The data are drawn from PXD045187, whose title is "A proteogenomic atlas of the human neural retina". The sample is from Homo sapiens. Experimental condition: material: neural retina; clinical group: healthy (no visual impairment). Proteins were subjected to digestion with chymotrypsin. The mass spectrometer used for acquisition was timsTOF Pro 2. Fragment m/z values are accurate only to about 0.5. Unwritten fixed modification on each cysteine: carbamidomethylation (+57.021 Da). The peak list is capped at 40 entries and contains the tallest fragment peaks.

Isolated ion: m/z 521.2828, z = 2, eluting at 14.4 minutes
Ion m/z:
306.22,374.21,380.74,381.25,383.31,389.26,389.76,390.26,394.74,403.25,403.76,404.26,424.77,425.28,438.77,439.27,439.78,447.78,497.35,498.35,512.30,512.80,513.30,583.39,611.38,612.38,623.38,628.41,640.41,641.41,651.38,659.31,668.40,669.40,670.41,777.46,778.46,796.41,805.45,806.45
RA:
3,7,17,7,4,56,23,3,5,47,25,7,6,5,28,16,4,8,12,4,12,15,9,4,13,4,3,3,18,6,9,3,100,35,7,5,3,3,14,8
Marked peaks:
| m/z | ion |
|---|---|
| 374.21 | y3 +HAF |
| 659.31 | y6 +NNG |
| 383.31 | b3 +RIL |
| 497.35 | b4 +N |
| 611.38 | b5 +N |
| 668.40 | b6 +G |
| 805.45 | b7 +H |
| 403.25 | b7++ |
| 438.77 | b8++ +A |
| 651.38 | b6-NH3 |
| 583.39 | a5 |
| 640.41 | a6 |
| 777.46 | a7 |
| 512.30 | prec-H2O++ |
| 498.35 | b4 isotope |
| 612.38 | b5 isotope |
| 669.40 | b6 isotope |
| 806.45 | b7 isotope |
Best hit: RILNNGHAF (almost certain, 99%)
Modified residues: none
Molecular formula: C46H72N16O12
Calculated monoisotopic mass: 1040.5516 Da
Mass error: -0.5 ppm
Share of listed intensity explained: 59%
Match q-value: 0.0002
Taxon: Homo sapiens
Order not shown by the fragments: R1-L3